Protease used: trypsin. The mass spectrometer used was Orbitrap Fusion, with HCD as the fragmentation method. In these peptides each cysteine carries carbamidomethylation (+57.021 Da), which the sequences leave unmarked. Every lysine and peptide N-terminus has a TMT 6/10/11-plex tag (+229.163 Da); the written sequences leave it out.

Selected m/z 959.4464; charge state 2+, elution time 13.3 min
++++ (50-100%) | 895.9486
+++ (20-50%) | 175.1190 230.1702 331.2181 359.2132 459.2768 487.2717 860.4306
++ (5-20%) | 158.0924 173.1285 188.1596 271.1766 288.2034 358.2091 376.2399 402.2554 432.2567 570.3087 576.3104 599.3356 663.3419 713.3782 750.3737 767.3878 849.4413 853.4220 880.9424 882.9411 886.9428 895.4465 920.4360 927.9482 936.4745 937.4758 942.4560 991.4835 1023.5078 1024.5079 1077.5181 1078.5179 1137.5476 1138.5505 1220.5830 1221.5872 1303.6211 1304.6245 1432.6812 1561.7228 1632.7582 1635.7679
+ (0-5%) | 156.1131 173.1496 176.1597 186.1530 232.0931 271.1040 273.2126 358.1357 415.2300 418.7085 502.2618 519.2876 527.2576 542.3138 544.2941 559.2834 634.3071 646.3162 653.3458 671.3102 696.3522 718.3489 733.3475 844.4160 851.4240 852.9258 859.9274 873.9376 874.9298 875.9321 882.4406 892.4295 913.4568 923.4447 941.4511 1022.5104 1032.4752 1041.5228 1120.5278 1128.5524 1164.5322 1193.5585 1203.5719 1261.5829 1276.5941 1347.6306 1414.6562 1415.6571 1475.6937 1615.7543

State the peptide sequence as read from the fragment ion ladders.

Precursor m/z = 959.4464, charge = 2+, neutral mass = 1916.878 Da.

Start at 19.018 (water plus a proton) and follow the y series from the C-terminus:
y1 175.1190: +156.1012 = R
y2 288.2034: +113.0844 = L/I
y4 432.2567: +144.0533 = a gap consistent with G + S
y5 519.2876: +87.0309 = S
y6 576.3104: +57.0228 = G
y7 663.3419: +87.0315 = S
y8 750.3737: +87.0318 = S
y9 849.4413: +99.0676 = V
y10 936.4745: +87.0332 = S
y11 1023.5078: +87.0333 = S
y12 1137.5476: +114.0398 = N
From the end of the y ladder to the whole peptide (MH+): 780.34 = an unassigned stretch

The b series is read from the N-terminus and starts from a proton (1.007):
b1 359.2132: +358.2059 = E with the terminal +229.16
b2 487.2717: +128.0585 = Q
b3 634.3071: +147.0354 = M(+15.99)

From b 634.3071, y 1137.5476 and the neutral mass: 147.04 = M(+15.99)

Reading, N- to C-terminus: EQM[Oxidation]M[Oxidation]NSSVSSGS[gap 144.0533]LR (unresolved stretches are given as masses). Any L could be I.

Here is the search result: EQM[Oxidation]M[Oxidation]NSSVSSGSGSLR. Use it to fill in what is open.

144.0533 Da is GS, whose residues add up to 144.053.
Peptide mass: 1916.877 Da (calculated).

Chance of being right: 0.99
Peak assignments: 158.09 = y1-NH3+; 175.12 = y1+; 230.17 = tag ion; 232.09 = internal SSG; 271.18 = y2-NH3+; 288.20 = y2+; 331.22 = a1+; 358.21 = y3-NH3+; 359.21 = b1+; 415.23 = y4-NH3+; 432.26 = y4+; 459.28 = a2+; 487.27 = b2+; 502.26 = y5-NH3+; 519.29 = y5+; 559.28 = y6-NH3+; 570.31 = b3-CH4SO+; 576.31 = y6+; 634.31 = b3+; 646.32 = y7-NH3+; 663.34 = y7+; 733.35 = y8-NH3+; 750.37 = y8+; 849.44 = y9+; 936.47 = y10+; 937.48 = y10+ isotope; 1023.51 = y11+; 1024.51 = y11+ isotope; 1120.53 = y12-NH3+; 1137.55 = y12+; 1138.55 = y12+ isotope; 1220.58 = y13-CH4SO+